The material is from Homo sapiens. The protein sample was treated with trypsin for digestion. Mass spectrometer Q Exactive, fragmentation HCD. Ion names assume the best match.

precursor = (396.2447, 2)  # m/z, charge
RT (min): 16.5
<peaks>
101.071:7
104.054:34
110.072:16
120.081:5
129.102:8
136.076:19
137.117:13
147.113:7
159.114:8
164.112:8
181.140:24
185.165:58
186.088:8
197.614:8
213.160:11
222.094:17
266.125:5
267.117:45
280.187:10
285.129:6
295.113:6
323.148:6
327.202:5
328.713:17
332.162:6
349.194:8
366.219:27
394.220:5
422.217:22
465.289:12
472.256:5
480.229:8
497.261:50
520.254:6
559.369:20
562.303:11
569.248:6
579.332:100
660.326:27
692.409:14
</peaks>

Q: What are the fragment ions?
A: 579.332 y5 | 185.165 a2 | 366.219 y3 | 181.140 y1 | 692.409 y6 | 465.289 y4 | 562.303 y5-17 | 213.160 b2 | 349.194 y3-17 | 186.088 int GQ | 164.112 y1-17 | 101.071 imm(Q) | 327.202 b3

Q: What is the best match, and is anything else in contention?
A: VINVGQR[Label:13C(6)]
Match confidence: 0.99

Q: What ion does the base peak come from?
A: You are looking at y5 at m/z 579.332, which corresponds to the last 5 residues (NVGQR), charge 1+.

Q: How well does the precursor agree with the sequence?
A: The error is -1.0 ppm, given a calculated m/z of 396.2451.

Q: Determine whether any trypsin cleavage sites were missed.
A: No missed cleavages.